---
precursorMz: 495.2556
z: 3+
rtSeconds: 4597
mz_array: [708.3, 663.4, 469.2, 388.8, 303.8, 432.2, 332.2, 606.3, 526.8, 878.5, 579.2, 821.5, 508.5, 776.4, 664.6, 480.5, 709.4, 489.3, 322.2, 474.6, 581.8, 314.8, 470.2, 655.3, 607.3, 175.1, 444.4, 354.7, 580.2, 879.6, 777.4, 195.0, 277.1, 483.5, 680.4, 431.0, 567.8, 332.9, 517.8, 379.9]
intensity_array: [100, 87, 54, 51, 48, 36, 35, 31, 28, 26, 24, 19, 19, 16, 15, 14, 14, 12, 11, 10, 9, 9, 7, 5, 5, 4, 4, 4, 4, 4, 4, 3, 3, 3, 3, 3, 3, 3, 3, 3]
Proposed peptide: [TMT6plex]-SDFEIGHFFR, secure, 99%
Modified residues: a TMT 6/10/11-plex tag on the N-terminus
Precursor error: -0.6 ppm
Protein match: Nucleosome assembly protein 1-like 4 (NAP1L4, Q99733)
Location: 315-324
Protein's organism: Homo sapiens
Cleavage: one end was not made by the enzyme
Residues the ladder does not order: S1-D2
Explained peaks: 175.1 = y1+, 322.2 = y2+, 469.2 = y3+, 606.3 = y4+, 303.8 = y4++, 663.4 = y5+, 332.2 = y5++, 776.4 = y6+, 388.8 = y6++, 526.8 = y8++, 432.2 = b2+, 579.2 = b3+, 708.3 = b4+, 821.5 = b5+, 878.5 = b6+, 508.5 = b7++, 581.8 = b8++, 655.3 = b9++, 517.8 = y8-H2O++, 680.4 = a4+, 489.3 = precursor-H2O+++, 470.2 = y3+ M+1, 580.2 = b3+ M+1, 607.3 = y4+ M+1, 664.6 = y5+ M+1, 709.4 = b4+ M+1, 777.4 = y6+ M+1, 879.6 = b6+ M+1

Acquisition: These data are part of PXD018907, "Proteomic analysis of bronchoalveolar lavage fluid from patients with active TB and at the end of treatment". Organism: Homo sapiens. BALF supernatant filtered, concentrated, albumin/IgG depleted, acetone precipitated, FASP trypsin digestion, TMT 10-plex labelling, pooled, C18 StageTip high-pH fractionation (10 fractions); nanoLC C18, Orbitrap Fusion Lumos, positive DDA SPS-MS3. The sample: material: bronchoalveolar lavage fluid supernatant; mixed groups: active TB pretreatment and end of treatment in one TMT set; extract: albumin and IgG depleted, C18 StageTip fractionated peptides; fraction: fraction 6. Proteolysis: trypsin. Acquisition: CID on Orbitrap Fusion Lumos. Low-resolution MS/MS; allow 0.5 m/z on fragment masses.